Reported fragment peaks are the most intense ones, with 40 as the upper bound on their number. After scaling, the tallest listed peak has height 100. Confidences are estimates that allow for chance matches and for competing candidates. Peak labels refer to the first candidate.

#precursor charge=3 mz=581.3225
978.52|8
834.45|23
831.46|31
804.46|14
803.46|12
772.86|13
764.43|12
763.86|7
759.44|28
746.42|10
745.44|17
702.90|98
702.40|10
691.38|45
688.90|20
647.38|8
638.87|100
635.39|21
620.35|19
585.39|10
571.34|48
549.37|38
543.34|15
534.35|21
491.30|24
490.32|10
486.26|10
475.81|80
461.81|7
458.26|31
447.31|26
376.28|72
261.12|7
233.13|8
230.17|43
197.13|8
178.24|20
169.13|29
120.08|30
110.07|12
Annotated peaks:
120.08  F immonium
230.17  tag ion
376.28  y1+
447.31  y2+
458.26  b2+
534.35  y3+
543.34  a3+
571.34  b3+
635.39  y4+
746.42  y5-H2O+
764.43  y5+
803.46  a5+
831.46  b5+
978.52  b6+
Peptide matches:
1. (tmt)-NNIPYFETSAK(tmt) (confidence 0.99)
Mods: a TMT 6/10/11-plex tag on the N-terminus and a TMT 6/10/11-plex tag on K11 | Explained intensity: 36% | Bond coverage: 8 of 10 | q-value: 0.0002 | Protein: Ras-related protein Rab-7a (RAB7A, A0ABI7WWQ7) | Position in protein: 147-157 | Organism: Felis catus | Precursor neutral mass: 1740.946 Da | Stretches of unproven order: N1-N2, P4-Y5

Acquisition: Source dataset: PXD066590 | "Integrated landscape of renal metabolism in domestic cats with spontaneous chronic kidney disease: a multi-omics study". Sample species: Felis catus. Tissue bead-beaten in RIPA, spiked with beta-lactoglobulin, reduced, alkylated, acetone precipitated, trypsin/Lys-C digested, TMT 6-plex labelled, pooled, RP and SCX cleaned; nanoLC-MS/MS on Orbitrap Fusion Lumos, three injections per TMT set. Peptides were produced with trypsin as the protease. The instrument in this experiment was Orbitrap Fusion Lumos.